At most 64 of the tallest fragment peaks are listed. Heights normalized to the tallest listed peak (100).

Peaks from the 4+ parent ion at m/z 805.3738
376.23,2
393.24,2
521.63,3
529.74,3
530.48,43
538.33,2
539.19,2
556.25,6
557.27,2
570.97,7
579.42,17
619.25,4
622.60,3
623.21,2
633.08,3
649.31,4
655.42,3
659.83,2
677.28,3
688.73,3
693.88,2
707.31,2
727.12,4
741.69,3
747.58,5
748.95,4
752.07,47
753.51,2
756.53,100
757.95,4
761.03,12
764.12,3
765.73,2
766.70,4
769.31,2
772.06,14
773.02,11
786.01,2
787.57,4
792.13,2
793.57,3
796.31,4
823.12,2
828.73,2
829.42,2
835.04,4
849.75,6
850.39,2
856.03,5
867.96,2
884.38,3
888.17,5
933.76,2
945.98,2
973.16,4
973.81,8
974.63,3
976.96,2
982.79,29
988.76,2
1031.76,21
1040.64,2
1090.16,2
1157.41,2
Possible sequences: {"[TMT6plex]-YPESNRT[Phospho]PVK[TMT6plex]PS[Phospho]SVEEEDSFFR": "35%", "[TMT6plex]-YPESNRT[Phospho]PVK[TMT6plex]PSS[Phospho]VEEEDSFFR": "30%", "[TMT6plex]-YPES[Phospho]NRTPVK[TMT6plex]PS[Phospho]SVEEEDSFFR": "15%", "[TMT6plex]-YPES[Phospho]NRTPVK[TMT6plex]PSS[Phospho]VEEEDSFFR": "10%"}
The fragments leave the site open.
Species: Homo sapiens | Neutral mass: 3217.466 Da
Ion assignments (top candidate): y4 (556.25); b1 (393.24); b3 (619.25); y4-H2O (538.33); b7-H3PO4²⁺ (530.48); b7²⁺ or y9²⁺ (579.42); y15²⁺ or b13²⁺ (1031.76); y4+i (557.27)

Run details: The biological material was derived from Homo sapiens. The protease used was trypsin. Fragmentation by CID; spectra measured on Orbitrap Fusion Lumos. MS2 resolution: low (0.5 m/z tolerance).